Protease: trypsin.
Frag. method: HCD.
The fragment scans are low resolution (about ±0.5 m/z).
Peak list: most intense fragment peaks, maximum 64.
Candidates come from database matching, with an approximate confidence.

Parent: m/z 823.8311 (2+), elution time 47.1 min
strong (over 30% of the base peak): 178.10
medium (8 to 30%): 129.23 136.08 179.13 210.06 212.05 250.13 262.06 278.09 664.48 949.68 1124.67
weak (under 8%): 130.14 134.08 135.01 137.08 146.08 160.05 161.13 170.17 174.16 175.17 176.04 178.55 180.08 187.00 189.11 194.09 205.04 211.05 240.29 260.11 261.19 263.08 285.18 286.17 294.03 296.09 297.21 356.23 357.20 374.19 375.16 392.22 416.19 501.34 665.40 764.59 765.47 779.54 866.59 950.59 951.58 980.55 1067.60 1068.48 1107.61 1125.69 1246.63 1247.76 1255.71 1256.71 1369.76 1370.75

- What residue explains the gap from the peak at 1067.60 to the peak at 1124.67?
  Observed difference: 57.07. Matching residue: glycine (G). Residue mass: 57.02.

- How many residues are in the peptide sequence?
  Residues: 13.

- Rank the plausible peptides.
  NYNMGSNSDYYYR [firm, 99%]

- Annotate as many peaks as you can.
  136.08 (imm(Y)) | 175.17 (y1) | 250.13 (a2) | 261.19 (b2-NH3) | 278.09 (b2) | 392.22 (b3) | 501.34 (y3) | 664.48 (y4) | 665.40 (y4 M+1) | 779.54 (y5) | 866.59 (y6) | 980.55 (y7) | 1067.60 (y8) | 1107.61 (y9-NH3) | 1124.67 (y9) | 1125.69 (y9 M+1) | 1255.71 (y10) | 1256.71 (y10 M+1) | 1369.76 (y11) | 1370.75 (y11 M+1)

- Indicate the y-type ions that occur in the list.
  y1, y3, y4, y5, y6, y7, y8, y9, y10 and y11.